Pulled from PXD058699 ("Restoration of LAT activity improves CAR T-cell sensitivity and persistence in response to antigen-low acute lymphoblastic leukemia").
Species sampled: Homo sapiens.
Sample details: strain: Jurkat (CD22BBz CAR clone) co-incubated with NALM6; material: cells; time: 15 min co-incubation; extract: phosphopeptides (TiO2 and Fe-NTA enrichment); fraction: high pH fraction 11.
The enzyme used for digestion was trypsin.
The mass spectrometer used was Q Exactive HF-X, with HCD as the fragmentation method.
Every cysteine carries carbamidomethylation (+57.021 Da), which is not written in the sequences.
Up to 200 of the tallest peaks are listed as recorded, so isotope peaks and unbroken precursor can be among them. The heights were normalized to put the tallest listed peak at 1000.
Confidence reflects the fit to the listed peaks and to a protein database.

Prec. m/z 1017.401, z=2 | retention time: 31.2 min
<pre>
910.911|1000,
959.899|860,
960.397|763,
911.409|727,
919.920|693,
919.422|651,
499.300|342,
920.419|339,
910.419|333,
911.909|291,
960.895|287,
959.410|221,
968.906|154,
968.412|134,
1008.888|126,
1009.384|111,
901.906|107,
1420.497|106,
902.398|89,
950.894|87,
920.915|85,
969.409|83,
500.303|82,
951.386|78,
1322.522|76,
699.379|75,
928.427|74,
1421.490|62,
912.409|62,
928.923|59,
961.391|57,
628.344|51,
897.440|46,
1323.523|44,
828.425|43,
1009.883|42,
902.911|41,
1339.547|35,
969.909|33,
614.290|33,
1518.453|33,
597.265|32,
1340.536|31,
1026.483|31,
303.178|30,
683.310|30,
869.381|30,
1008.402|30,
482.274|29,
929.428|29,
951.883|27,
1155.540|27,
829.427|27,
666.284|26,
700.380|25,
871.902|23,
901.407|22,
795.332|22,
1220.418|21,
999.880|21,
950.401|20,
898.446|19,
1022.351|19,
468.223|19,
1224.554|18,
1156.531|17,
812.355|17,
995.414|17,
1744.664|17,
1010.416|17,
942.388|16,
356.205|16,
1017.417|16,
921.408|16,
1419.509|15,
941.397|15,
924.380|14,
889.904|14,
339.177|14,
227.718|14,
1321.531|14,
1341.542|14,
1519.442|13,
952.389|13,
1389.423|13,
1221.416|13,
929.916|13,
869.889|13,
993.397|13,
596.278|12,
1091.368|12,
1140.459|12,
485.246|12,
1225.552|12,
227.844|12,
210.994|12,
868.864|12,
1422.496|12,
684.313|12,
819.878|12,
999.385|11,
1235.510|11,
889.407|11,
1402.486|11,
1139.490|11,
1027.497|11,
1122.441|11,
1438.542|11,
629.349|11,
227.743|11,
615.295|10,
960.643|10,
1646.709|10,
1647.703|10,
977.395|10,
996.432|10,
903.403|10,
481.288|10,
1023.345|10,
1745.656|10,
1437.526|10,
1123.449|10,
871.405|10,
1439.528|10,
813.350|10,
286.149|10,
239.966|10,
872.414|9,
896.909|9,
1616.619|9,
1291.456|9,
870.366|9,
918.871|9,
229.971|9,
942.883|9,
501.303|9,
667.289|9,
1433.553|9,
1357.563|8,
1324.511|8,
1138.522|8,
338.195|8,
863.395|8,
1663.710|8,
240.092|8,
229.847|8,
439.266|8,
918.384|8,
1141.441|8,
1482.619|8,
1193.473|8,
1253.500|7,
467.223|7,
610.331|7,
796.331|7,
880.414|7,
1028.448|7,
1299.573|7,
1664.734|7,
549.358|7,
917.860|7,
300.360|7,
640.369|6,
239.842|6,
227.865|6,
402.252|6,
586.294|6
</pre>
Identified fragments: 303.178 y2, 499.300 y4, 628.344 y5, 699.379 y6, 828.425 y7, 995.414 y8, 1253.500 y10, 1420.497 y11, 356.205 b3, 485.246 b4, 614.290 b5, 286.149 y2-NH3, 481.288 y4-H2O, 482.274 y4-NH3, 610.331 y5-H2O, 897.440 y8-H3PO4, 1026.483 y9-H3PO4, 1322.522 y11-H3PO4, 1402.486 y11-H2O, 868.864 y14-H3PO4²⁺, 338.195 b3-H2O, 339.177 b3-NH3, 468.223 b4-NH3, 596.278 b5-H2O, 597.265 b5-NH3, 683.310 b6-H3PO4, 812.355 b7-H3PO4, 941.397 b8-H3PO4, 1022.351 b8-NH3, 1389.423 b11-NH3, 1437.526 b12-H3PO4, 586.294 a5, 968.412 precursor-H3PO4²⁺, 1008.888 precursor-NH3²⁺, 500.303 y4 13C, 501.303 y4 13C2, 615.295 b5 13C, 629.349 y5 13C, 684.313 b6-H3PO4 13C, 700.380 y6 13C, 829.427 y7 13C, 898.446 y8-H3PO4 13C, 968.906 precursor-H3PO4²⁺ 13C, 969.409 precursor-H3PO4²⁺ 13C2, 969.909 precursor-H3PO4²⁺ 13C3, 1009.384 precursor-NH3²⁺ 13C, 1009.883 precursor-NH3²⁺ 13C2, 1323.523 y11-H3PO4 13C, 1421.490 y11 13C, 1422.496 y11 13C2, 1438.542 b12-H3PO4 13C
Possible sequences: {"QAREES[Phospho]EES[Phospho]EAEPVQR": "99%"}
Matched intensity: 21%
Backbone bonds with an ion: 10 of 15
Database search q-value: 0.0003
Measured neutral mass: 2032.787 Da